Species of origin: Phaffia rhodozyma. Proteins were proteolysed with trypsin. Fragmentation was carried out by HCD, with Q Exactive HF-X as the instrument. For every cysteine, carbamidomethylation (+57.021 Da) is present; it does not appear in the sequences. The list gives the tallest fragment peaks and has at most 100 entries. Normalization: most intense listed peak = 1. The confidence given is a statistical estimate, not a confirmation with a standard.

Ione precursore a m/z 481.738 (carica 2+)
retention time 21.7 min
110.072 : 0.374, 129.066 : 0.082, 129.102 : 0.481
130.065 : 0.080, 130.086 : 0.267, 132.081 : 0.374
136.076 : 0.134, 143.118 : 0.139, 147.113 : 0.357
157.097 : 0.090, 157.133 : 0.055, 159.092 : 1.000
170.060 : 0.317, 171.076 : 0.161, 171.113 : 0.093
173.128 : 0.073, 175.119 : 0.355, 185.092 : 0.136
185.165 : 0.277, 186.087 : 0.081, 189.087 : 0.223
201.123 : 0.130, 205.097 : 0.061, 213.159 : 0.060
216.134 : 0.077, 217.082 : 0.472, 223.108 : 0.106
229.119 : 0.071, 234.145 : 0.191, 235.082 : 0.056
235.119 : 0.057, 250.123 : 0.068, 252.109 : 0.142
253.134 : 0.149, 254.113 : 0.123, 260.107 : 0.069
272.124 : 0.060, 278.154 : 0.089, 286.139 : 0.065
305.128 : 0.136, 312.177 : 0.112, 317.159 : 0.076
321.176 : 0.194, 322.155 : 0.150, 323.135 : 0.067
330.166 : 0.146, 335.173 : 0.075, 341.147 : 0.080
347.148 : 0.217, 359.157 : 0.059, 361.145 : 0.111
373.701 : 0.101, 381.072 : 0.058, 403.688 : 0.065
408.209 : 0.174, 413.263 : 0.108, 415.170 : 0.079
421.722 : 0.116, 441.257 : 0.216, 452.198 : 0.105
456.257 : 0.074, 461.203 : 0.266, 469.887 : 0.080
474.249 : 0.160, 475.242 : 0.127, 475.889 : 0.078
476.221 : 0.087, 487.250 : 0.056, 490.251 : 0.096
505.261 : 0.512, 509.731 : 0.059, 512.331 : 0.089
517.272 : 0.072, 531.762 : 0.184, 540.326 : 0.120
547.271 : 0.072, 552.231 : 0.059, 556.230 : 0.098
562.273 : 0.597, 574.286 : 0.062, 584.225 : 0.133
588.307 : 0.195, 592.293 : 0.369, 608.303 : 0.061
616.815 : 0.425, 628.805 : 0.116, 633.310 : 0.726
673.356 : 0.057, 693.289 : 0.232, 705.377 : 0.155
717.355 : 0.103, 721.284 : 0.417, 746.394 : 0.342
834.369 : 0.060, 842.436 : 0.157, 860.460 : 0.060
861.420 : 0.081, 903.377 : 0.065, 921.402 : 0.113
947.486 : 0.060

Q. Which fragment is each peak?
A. y1 (175.12) | y2 (312.18) | y3 (475.24) | y4 (562.27) | y5 (633.31) | y5++ (317.16) | y6 (746.39) | y6++ (373.70) | y7 (861.42) | b2 (217.08) | b3 (330.17) | a2 (189.09) | immonium H (110.07) | immonium Y (136.08)

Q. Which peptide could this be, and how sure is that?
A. TDLASYHR, probability 0.99
Likely also present: WYNHHLSPSSSK [z=3] - y1 (147.11) | y2 (234.15) | y3 (321.18) | y4 (408.21) | y5 (505.26) | y6 (592.29) | y7 (705.38) | y8 (842.44)